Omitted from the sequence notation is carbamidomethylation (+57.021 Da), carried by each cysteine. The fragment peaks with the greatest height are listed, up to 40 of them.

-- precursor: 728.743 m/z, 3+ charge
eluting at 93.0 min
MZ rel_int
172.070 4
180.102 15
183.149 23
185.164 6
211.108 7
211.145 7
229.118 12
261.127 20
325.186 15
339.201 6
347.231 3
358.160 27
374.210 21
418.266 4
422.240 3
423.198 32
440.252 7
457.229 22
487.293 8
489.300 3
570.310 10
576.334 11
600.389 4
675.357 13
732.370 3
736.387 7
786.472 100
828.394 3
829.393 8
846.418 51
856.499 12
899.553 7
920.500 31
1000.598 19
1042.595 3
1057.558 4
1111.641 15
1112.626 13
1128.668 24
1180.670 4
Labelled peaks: y3 347.231, y4 418.266, y5 489.300, y6 576.334, y8 786.472, y9 899.553, y10 1000.598, y11 1128.668, b2 261.127, b3 374.210, b4 487.293, b6 675.357, b7 732.370, b8 846.418, y11-NH3 1111.641, b8-NH3 829.393, int(GN) 172.070, int(PI-CO) 183.149, int(PI) 211.145, int(NPI) 325.186, int(PIQ) 339.201, int(PIQT) 440.252
Proposed peptide: IM(ox)IIGMGNPIQTLPISAASLK
Match probability: 0.99
Mods: oxidation on M2 | Formula: C97H170N24O28S2 | Calculated monoisotopic mass: 2183.2058 Da | Share of listed intensity explained: 63% | Cleavages seen: 14 of 20 | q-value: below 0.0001 | Organism: Sordaria macrospora | Measured neutral mass: 2183.207 Da

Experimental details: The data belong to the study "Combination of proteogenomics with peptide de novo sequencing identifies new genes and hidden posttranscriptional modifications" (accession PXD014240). Source species: Sordaria macrospora. Recorded for this sample: strain: R19027 (wild type); genotype: wild type; genome: PRJNA391581; material: mycelium; time: 7 days; medium: BMM liquid medium; method: trypsin digestion, pH 8. For digestion, trypsin was used.